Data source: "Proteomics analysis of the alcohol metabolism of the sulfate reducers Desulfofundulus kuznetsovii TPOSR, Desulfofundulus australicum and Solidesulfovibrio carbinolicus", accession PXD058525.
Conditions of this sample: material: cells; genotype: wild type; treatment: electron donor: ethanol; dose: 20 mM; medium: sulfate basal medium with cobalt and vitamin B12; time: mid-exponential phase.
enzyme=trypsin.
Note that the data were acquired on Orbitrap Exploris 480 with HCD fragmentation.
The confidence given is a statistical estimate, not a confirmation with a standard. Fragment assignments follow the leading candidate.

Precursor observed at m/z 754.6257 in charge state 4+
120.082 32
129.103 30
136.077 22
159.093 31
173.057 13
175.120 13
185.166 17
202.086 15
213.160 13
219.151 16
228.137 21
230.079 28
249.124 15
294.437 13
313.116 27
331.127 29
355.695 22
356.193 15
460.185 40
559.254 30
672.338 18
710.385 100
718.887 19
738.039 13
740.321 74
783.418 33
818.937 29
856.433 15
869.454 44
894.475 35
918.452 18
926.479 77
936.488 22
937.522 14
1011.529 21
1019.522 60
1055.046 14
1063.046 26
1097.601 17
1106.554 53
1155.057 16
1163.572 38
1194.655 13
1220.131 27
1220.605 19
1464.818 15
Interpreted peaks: 120.08 imm. F | 159.09 imm. W | 173.06 b2 | 175.12 y1 | 185.17 int(VL-CO) | 202.09 a3 | 213.16 int(VL) | 228.14 int(LN) | 230.08 b3 | 249.12 int(TF) | 313.12 b4-H2O | 331.13 b4 | 355.70 y6++ | 460.19 b5-H2O | 559.25 b6-H2O | 672.34 b7-H2O | 710.39 y6 | 718.89 y12++ | 738.04 y19+++ | 783.42 y13++ | 818.94 y14++ | 869.45 y15++ | 926.48 y16++ | 937.52 y8 | 1019.52 y17++ | 1063.05 y18++ | 1106.55 y19++ | 1155.06 y20-NH3++ | 1163.57 y20++ | 1194.66 y10 | 1220.13 y21++
Sequences that fit:
- DGGTFVLNSSWNTAEELEKNLPGHMLR (confidence 0.99)
PTMs: none; Chemical formula: C131H203N37O43S; Error: +6.0 ppm; Intensity explained: 73%; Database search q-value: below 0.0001; From protein: Pyruvate:ferredoxin oxidoreductase (nifJ, A0A4P6HK05); Protein positions: 506-532; Observed mass: 3014.474 Da; Order not shown by the fragments: D1-G2, F5-V6, E16-L17, E18-K19, N20-L21, P22-L26